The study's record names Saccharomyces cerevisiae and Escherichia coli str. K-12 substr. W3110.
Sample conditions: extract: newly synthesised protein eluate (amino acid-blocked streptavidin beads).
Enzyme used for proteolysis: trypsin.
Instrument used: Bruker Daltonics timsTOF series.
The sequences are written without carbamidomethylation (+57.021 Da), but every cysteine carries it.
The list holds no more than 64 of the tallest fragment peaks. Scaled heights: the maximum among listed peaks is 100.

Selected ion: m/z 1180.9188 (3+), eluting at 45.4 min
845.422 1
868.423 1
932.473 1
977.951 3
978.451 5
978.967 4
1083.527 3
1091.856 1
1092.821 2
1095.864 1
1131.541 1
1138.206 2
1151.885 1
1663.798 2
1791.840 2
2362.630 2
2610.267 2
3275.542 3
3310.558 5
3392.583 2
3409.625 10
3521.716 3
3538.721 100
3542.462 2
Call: ISEETHHALTELSTNAGYPITETLSGSGDLGQVL
Certainty: 60%
Close rivals: none of these, 40%
Observed mass: 3539.735 Da
Annotated peaks:
845.422 1 y9
868.423 1 ?
932.473 1 y10
977.951 3 b18(2+)
978.451 5 b18(2+) isotope
978.967 4 ?
1083.527 3 ?
1091.856 1 ?
1092.821 2 ?
1095.864 1 ?
1131.541 1 ?
1138.206 2 ?
1151.885 1 ?
1663.798 2 b15
1791.840 2 b17
2362.630 2 ?
2610.267 2 ?
3275.542 3 ?
3310.558 5 b32
3392.583 2 b33-NH3
3409.625 10 b33
3521.716 3 ?
3538.721 100 ?
3542.462 2 ?